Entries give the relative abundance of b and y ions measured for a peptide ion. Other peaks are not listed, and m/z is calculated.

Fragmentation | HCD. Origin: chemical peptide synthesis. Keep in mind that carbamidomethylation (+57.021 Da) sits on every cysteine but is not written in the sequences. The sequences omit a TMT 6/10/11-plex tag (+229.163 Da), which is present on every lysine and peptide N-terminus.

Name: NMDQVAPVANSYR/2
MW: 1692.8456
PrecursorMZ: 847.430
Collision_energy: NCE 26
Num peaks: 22
175.119 18 y1
338.182 4 y2
344.213 23 b1
425.214 5 y3
475.254 16 b2
539.257 3 y4
590.281 100 b3
610.294 6 y5
718.339 44 b4
806.416 43 y7
817.408 41 b5
877.453 39 y8
888.445 63 b6
976.521 41 y9
1084.566 13 b8
1104.580 74 y10
1155.603 7 b9
1219.607 15 y11
1269.646 5 b10
1350.647 15 y12
1356.678 3 b11
1519.741 9 b12

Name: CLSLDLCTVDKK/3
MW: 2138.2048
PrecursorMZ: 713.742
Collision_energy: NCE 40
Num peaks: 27
367.270 63 y2++
376.276 51 y1
390.201 63 b1
424.784 6 y3++
474.318 7 y4++
503.285 28 b2
524.842 6 y5++
590.317 36 b3
604.857 7 y6++
661.399 24 y7++
703.401 17 b4
718.913 7 y8++
733.534 27 y2
775.455 5 y9++
818.428 100 b5
818.971 4 y10++
848.561 16 y3
875.513 7 y11++
931.512 19 b6
947.629 11 y4
1048.677 12 y5
1091.543 12 b7
1192.590 6 b8
1208.707 11 y6
1321.791 4 y7
1406.686 15 b10
1436.818 5 y8

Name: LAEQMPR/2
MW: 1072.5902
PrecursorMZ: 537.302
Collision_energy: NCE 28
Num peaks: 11
175.119 42 y1
272.172 44 y2
343.254 59 b1
403.212 9 y3
414.291 19 b2
531.271 100 y4
543.334 100 b3
660.313 12 y5
671.393 66 b4
731.350 47 y6
802.433 92 b5

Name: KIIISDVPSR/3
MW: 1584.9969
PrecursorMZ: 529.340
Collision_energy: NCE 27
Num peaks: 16
175.119 7 y1
294.218 5 b1++
350.760 10 b2++
359.204 3 y3
407.302 20 b3++
458.272 44 y4
463.844 8 b4++
507.360 3 b5++
564.873 100 b6++
573.299 1 y5
614.407 16 b7++
660.331 5 y6
706.450 5 b9++
773.415 7 y7
886.499 2 y8
999.583 1 y9

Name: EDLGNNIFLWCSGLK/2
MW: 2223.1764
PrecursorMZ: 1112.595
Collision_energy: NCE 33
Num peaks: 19
359.213 39 b1
376.276 100 y1
474.240 91 b2
489.360 21 y2
546.381 22 y3
587.324 21 b3
633.413 38 y4
644.345 12 b4
758.388 24 b5
793.444 61 y5
872.431 54 b6
979.523 63 y6
985.515 57 b7
1092.607 29 y7
1132.584 40 b8
1239.676 39 y8
1245.668 36 b9
1431.747 10 b10
1637.867 11 y12

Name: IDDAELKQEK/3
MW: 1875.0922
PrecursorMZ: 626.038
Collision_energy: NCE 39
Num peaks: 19
343.254 37 b1
376.276 58 y1
458.281 63 b2
495.821 21 y4++
505.318 32 y2
552.363 42 y5++
573.308 100 b3
616.884 11 y6++
622.369 26 b7++
633.377 37 y3
644.345 16 b4
652.403 79 y7++
686.398 11 b8++
709.916 32 y8++
750.919 11 b9++
767.430 32 y9++
773.388 32 b5
886.472 16 b6
990.635 5 y4

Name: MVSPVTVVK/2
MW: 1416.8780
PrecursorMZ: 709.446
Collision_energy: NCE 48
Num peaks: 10
361.211 100 b1
376.276 70 y1
460.279 50 b2
475.344 26 y2
547.311 39 b3
574.413 9 y3
675.460 15 y4
743.432 11 b5
844.480 6 b6
871.581 5 y6

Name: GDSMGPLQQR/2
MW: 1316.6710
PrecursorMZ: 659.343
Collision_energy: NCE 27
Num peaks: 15
175.119 32 y1
287.192 5 b1
303.178 5 y2
402.219 100 b2
489.251 9 b3
620.291 20 b4
641.373 7 y5
677.313 27 b5
698.394 15 y6
829.435 6 y7
887.449 20 b7
916.467 49 y8
1015.508 14 b8
1031.494 4 y9
1143.567 11 b9

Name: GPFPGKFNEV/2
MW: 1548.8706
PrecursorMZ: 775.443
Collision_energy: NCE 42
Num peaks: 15
287.192 100 b1
384.244 21 b2
510.290 4 y7++
521.826 20 b6++
531.313 85 b3
595.360 5 b7++
628.366 4 b4
652.382 13 b8++
685.387 14 b5
716.903 8 b9++
865.498 10 y5
922.520 9 y6
1019.572 61 y7
1166.641 7 y8
1263.693 8 y9

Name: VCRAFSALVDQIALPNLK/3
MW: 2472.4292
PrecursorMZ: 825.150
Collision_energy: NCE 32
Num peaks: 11
350.731 20 y4++
376.276 20 y1
489.360 10 y2
674.866 50 b10++
700.456 100 y4
738.895 60 b11++
795.437 50 b12++
813.540 20 y5
830.956 80 b13++
884.577 20 y6
887.498 30 b14++

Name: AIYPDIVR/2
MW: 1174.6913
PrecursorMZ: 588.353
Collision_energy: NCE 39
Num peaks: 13
175.119 78 y1
274.187 7 y2
301.207 47 b1
387.271 100 y3
414.291 47 b2
502.298 2 y4
577.355 46 b3
599.351 13 y5
762.414 10 y6
789.434 70 b5
875.499 11 y7
902.518 12 b6
1001.587 5 b7

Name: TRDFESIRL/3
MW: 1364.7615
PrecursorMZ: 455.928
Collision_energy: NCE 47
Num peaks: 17
132.102 11 y1
244.163 33 b2++
244.663 3 y4++
288.203 50 y2
301.677 100 b3++
331.218 50 b1
401.287 17 y3
439.732 64 b5++
440.232 27 y7++
483.248 31 b6++
487.319 5 b2
488.319 59 y4
602.346 3 b3
617.362 22 y5
764.430 14 y6
878.457 9 b5
879.457 12 y7

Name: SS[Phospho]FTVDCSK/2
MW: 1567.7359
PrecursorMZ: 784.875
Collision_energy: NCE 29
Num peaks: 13
317.202 32 b1
376.276 22 y1
463.308 15 y2
484.201 23 b2
623.338 100 y3
631.269 5 b3
732.317 3 b4
738.365 51 y4
837.434 25 y5
938.481 27 y6
946.412 26 b6
1085.550 38 y7
1252.548 3 y8